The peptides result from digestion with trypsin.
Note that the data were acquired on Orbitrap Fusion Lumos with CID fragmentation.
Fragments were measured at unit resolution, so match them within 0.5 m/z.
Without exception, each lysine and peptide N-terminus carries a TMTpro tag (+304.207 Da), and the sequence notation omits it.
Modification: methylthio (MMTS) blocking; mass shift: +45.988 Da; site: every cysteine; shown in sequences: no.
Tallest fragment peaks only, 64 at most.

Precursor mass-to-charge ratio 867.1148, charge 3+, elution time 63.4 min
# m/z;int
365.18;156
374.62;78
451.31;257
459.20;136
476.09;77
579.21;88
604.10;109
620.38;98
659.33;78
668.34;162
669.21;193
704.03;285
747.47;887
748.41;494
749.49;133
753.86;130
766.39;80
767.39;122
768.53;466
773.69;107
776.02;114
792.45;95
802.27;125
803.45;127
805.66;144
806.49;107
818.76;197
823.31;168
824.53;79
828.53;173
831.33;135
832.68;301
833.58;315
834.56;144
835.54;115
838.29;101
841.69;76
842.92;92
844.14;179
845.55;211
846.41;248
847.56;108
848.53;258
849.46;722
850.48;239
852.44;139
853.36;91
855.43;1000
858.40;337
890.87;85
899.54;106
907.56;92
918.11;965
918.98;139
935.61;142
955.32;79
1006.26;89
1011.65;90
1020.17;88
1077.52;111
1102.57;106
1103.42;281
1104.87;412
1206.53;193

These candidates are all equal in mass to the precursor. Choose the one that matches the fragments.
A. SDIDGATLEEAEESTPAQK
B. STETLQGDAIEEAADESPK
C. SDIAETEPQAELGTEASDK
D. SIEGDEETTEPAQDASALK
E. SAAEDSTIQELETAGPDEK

The answer is A. Ion types: b and y; matched: 12 for A, 4 for B, 7 for C, 7 for D and 4 for E.

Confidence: firm, 99%
Fragment annotation: 374.62 y4²⁺, 451.31 y1, 579.21 y2, 604.10 b9²⁺, 620.38 b3, 659.33 b10-H2O²⁺, 668.34 b10²⁺, 704.03 b11²⁺, 747.47 y4, 748.41 y4 iso1, 768.53 b12²⁺, 792.45 b5, 818.76 y12²⁺, 832.68 b13²⁺, 848.53 y5, 918.11 b15-H2O²⁺, 935.61 y6, 1077.52 b8, 1104.87 y18²⁺, 1206.53 b9